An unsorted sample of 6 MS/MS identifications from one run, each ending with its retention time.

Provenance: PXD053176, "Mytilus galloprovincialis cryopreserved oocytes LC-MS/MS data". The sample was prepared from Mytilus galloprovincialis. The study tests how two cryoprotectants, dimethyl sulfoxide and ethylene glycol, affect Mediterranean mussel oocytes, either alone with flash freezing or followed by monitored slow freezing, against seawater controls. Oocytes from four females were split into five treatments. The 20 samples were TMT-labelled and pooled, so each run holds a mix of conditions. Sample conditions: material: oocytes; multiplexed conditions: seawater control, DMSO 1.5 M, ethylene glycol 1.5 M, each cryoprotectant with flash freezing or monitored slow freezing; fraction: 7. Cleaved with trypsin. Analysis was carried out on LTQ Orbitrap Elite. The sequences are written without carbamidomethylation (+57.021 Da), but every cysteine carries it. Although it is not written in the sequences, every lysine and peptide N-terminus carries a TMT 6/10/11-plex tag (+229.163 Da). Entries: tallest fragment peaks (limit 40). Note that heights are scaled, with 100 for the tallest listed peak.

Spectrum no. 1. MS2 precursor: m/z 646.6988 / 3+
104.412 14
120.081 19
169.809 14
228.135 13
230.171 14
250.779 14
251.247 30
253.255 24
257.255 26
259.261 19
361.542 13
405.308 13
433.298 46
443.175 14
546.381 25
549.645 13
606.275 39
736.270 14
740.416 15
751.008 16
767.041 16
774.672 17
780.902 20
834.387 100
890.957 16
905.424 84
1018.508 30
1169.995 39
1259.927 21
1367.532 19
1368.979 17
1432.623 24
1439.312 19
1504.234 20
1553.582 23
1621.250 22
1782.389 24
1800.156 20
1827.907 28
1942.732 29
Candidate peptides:
- SCELDALINFLGK	very high
Fragment matches: y2 at 433.298; y3 at 546.381; b3 at 606.275; b5 at 834.387; b6 at 905.424; b7 at 1018.508; imm F at 120.081; cleaved tag at 230.171
Eluted at 197.1 min

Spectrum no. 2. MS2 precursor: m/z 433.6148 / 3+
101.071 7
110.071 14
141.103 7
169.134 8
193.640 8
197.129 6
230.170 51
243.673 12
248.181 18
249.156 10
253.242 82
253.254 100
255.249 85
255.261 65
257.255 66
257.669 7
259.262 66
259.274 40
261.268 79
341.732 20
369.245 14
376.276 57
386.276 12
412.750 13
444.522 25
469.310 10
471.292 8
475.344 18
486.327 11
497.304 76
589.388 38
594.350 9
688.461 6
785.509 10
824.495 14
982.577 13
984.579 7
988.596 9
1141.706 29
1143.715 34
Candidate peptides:
- RQPVNVK	very high
Fragment matches: y1 at 376.276; y2 at 475.344; y3 at 589.388; y4 at 688.461; y5 at 785.509; b1 at 386.276; b1^2 at 193.640; b2^2 at 257.669; b5 at 824.495; b5^2 at 412.750; b2-NH3 at 497.304; b2-NH3^2 at 249.156; imm Q at 101.071; cleaved tag at 230.170
Eluted at 51.9 min

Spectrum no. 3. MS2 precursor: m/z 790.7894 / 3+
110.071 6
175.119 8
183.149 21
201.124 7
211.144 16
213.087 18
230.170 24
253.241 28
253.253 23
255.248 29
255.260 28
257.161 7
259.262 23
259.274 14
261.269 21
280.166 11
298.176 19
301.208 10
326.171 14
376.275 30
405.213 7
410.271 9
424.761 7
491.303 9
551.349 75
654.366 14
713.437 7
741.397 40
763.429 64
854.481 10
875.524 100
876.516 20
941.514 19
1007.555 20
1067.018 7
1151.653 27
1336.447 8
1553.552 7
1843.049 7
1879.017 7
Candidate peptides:
- AHIPDIMVIPISISYDK	very high
Fragment matches: y1 at 376.275; y2 at 491.303; y3 at 654.366; y4 at 741.397; y5 at 854.481; y6 at 941.514; y8 at 1151.653; b1 at 301.208; b3 at 551.349; b5 at 763.429; b6 at 876.516; b7 at 1007.555; a2 at 410.271; int(IP-CO) at 183.149; int(IS) at 201.124; int(IP) at 211.144; int(PD) at 213.087; int(PIS-H2O) at 280.166; int(PIS) at 298.176; int(IPD) at 326.171; imm H at 110.071; cleaved tag at 230.170
Eluted at 167.4 min

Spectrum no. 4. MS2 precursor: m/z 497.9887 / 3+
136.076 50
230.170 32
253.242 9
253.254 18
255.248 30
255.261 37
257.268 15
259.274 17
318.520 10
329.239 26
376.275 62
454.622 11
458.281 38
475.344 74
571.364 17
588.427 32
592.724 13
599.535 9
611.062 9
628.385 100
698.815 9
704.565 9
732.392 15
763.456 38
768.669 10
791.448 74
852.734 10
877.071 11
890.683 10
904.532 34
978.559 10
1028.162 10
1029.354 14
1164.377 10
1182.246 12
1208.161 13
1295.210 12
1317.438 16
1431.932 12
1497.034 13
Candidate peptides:
- VELGYLLVK	very high
Fragment matches: y1 at 376.275; y2 at 475.344; y3 at 588.427; b1 at 329.239; b2 at 458.281; b3 at 571.364; b4 at 628.385; b5 at 791.448; b6 at 904.532; a5 at 763.456; imm Y at 136.076; cleaved tag at 230.170
Eluted at 158.4 min

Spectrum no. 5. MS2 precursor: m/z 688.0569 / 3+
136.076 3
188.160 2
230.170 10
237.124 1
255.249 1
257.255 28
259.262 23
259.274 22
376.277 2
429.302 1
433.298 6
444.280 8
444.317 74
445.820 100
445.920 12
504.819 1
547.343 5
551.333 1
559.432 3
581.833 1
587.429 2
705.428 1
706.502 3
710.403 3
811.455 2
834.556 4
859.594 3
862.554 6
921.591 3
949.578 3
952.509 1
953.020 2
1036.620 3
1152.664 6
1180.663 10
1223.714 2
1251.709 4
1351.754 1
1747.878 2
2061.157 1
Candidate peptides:
- KFQSSGSATYNGK	very high
Fragment matches: y1 at 376.277; y2 at 433.298; y3 at 547.343; y4 at 710.403; y5 at 811.455; b1 at 587.429; b3 at 862.554; b4 at 949.578; b5 at 1036.620; b7 at 1180.663; b8 at 1251.709; b7-H2O^2 at 581.833; a1 at 559.432; a2 at 706.502; a3 at 834.556; a4 at 921.591; a8 at 1223.714; imm Y at 136.076; cleaved tag at 230.170
Eluted at 72.6 min

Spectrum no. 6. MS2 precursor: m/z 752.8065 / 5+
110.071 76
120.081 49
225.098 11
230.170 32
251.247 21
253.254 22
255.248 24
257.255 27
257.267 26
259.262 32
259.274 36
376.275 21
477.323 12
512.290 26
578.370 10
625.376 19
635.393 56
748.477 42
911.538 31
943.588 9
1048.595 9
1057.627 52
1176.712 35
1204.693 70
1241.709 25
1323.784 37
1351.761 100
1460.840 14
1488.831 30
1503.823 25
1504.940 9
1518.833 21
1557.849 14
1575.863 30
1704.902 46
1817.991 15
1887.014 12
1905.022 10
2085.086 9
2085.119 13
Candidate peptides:
- NLKENFFHSEISPTFFVESHYIGTTK	very high
Fragment matches: y1 at 376.275; y2 at 477.323; y3 at 578.370; y4 at 635.393; y5 at 748.477; y6 at 911.538; y7 at 1048.595; b4 at 943.588; b7 at 1351.761; b8 at 1488.831; b9 at 1575.863; b10 at 1704.902; b11 at 1817.991; b12 at 1905.022; b9-H2O at 1557.849; b12-H2O at 1887.014; b14-H2O at 2085.119; a7 at 1323.784; a8 at 1460.840; int(HS) at 225.098; imm H at 110.071; imm F at 120.081; cleaved tag at 230.170
Eluted at 148.5 min